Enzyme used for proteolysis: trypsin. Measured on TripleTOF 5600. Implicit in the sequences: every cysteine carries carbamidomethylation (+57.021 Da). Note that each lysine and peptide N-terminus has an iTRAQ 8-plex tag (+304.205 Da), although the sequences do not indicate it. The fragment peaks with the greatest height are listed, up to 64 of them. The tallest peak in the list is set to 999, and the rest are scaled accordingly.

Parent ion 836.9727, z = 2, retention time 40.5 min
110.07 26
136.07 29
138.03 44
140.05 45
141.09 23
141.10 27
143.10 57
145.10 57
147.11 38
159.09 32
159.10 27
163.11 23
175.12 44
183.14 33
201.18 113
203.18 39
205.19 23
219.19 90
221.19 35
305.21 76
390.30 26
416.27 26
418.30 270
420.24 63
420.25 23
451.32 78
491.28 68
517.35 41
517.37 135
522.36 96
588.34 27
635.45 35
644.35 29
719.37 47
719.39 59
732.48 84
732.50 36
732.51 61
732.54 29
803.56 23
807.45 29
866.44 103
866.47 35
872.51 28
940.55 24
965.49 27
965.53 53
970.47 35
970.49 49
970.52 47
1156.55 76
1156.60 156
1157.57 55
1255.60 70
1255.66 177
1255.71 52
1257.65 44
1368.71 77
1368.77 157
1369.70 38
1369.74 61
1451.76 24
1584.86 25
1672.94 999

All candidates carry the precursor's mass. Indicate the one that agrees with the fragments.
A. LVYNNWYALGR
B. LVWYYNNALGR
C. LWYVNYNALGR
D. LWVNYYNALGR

Candidate B. b and y ions matched to peaks: 6 for A, 8 for B, 4 for C and 5 for D.

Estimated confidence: 99%
Interpreted peaks:
* 416.27 = y4
* 644.35 = y6
* 970.47 = y8
* 1156.55 = y9
* 1255.60 = y10
* 418.30 = b1
* 517.37 = b2
* 1257.65 = b7
* 390.30 = a1